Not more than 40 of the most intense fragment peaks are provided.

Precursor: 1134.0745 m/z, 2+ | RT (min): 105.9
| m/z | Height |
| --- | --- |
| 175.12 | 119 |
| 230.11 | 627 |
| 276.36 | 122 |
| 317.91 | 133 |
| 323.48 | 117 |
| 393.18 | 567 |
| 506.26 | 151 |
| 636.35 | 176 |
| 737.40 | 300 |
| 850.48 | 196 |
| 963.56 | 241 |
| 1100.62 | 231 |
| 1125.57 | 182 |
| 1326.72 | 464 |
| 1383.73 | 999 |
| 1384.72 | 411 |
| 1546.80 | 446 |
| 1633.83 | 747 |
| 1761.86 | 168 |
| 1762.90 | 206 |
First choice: TQYLQSYGPEHLLTFSNLR
Match confidence: very strong, 99%
Mods: none; Formula: C103H155N27O31; Monoisotopic mass: 2266.1382 Da; Precursor error: -1.7 ppm; Intensity explained: 82%; Bonds covered: 13 of 18; From protein: Vacuolar protein sorting-associated protein 33B (VPS33B, Q9H267); Location: 420-438; Observed mass: 2266.134 Da
Interpreted peaks:
ion	m/z
y1	175.12
b2	230.11
b3	393.18
b4	506.26
y5	636.35
y6	737.40
y7	850.48
y8	963.56
y9	1100.62
precursor-17^2	1125.57
y11	1326.72
y12	1383.73
y13	1546.80
y14	1633.83

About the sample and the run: The sample analysed here came from Homo sapiens. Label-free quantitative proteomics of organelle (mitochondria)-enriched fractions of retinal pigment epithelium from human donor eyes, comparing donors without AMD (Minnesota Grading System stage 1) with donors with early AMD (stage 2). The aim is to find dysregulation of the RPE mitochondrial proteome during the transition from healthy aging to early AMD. Recorded for this sample: material: retinal pigment epithelium, organelle-enriched fraction; clinical group: early AMD (Minnesota Grading System stage 2). The proteins had been digested by trypsin. What were the spectra measured on? Orbitrap Fusion Lumos.